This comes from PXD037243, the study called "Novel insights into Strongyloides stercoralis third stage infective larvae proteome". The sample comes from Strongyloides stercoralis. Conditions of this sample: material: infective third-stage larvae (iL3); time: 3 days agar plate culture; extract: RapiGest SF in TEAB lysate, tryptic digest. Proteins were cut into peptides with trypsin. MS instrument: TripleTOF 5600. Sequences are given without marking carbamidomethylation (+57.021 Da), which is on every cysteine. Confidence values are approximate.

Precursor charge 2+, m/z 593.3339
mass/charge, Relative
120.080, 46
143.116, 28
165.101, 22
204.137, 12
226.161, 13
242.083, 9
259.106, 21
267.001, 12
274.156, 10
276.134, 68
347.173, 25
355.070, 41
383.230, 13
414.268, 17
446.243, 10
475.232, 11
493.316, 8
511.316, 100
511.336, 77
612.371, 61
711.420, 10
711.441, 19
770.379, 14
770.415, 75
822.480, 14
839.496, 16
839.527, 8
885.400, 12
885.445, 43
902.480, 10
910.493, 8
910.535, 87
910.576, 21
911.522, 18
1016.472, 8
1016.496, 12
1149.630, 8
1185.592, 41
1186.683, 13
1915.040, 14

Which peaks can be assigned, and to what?
- y2+, 204.137
- y4+, 414.268
- y5+, 511.316
- y6+, 612.371
- y7+, 711.441
- y8+, 839.496
- y9+, 910.535
- b2+, 276.134
- b3+, 347.173
- b4+, 475.232
- y8-NH3+, 822.480
- b2-NH3+, 259.106
- Imm-F, 120.080

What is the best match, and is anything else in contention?
FQAQVTPPLGK
Confidence: confident

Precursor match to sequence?
Referenced to the computed m/z of 593.3350, the error is -1.8 ppm.

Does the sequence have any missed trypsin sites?
None were missed.